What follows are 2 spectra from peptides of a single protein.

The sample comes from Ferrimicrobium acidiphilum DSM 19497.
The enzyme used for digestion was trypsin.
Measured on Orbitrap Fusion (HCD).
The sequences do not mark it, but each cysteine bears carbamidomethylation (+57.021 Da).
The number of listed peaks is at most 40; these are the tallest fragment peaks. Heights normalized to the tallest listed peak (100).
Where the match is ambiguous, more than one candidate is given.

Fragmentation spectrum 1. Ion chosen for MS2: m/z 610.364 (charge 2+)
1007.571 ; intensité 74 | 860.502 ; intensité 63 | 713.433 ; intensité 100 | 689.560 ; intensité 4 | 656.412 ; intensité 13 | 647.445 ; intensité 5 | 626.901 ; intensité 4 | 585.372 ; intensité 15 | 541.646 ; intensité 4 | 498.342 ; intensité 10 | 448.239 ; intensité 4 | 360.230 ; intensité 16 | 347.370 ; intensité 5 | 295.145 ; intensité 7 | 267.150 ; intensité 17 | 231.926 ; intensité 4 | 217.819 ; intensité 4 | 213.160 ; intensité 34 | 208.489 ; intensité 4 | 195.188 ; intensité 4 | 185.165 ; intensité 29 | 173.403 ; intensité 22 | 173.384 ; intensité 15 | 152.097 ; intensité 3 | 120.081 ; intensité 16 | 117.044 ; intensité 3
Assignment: LVFFGASPILR
Assignment confidence: 99%
Fragment ions:
  120.081 imm(F)
  185.165 a2+
  213.160 b2+
  267.150 internal-FF-CO
  295.145 internal-FF
  360.230 b3+
  498.342 y4+
  585.372 y5+
  656.412 y6+
  713.433 y7+
  860.502 y8+
  1007.571 y9+

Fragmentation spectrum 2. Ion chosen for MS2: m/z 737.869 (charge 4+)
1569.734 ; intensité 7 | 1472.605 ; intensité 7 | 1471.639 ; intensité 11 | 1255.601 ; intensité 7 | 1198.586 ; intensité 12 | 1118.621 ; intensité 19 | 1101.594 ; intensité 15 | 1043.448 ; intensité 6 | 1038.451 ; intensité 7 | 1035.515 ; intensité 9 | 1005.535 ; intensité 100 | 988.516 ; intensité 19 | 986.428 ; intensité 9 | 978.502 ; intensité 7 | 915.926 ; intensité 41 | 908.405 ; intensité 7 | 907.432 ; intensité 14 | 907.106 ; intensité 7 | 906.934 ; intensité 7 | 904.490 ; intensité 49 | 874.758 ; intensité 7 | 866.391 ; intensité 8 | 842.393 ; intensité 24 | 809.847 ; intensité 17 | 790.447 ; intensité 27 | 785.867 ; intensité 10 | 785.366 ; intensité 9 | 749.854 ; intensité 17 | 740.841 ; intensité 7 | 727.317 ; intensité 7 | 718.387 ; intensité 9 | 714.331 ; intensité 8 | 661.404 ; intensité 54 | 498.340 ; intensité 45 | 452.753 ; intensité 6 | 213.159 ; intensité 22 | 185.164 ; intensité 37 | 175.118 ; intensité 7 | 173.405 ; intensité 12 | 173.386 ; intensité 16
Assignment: VLSFDRPYGYGN[Deamidated]GAANFLTNEYPLIR
Assignment confidence: 95%
Fragment ions:
  175.118 y1+
  185.164 a2+
  213.159 b2+
  452.753 y7++
  498.340 y4+
  661.404 y5+
  714.331 b13++
  718.387 b6+
  740.841 b14-H2O++
  749.854 b14++
  785.366 b15++
  785.867 b15++ isotope
  790.447 y6+
  842.393 b16++
  904.490 y7+
  915.926 b17++
  978.502 b8+
  988.516 y8-NH3+
  1005.535 y8+
  1035.515 b9+
  1101.594 y9-NH3+
  1118.621 y9+
  1198.586 b10+
  1255.601 b11+
  1569.734 b15+

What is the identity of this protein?
N,N-dimethylformamidase beta subunit-like C-terminal domain-containing protein (FEAC_25180, A0A0D8FRJ6).

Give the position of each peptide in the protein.
VLSFDRPYGYGNGAANFLTNEYPLIR (250-275), LVFFGASPILR (332-342).

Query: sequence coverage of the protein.
Sequence coverage is 7% (37 of 542 residues).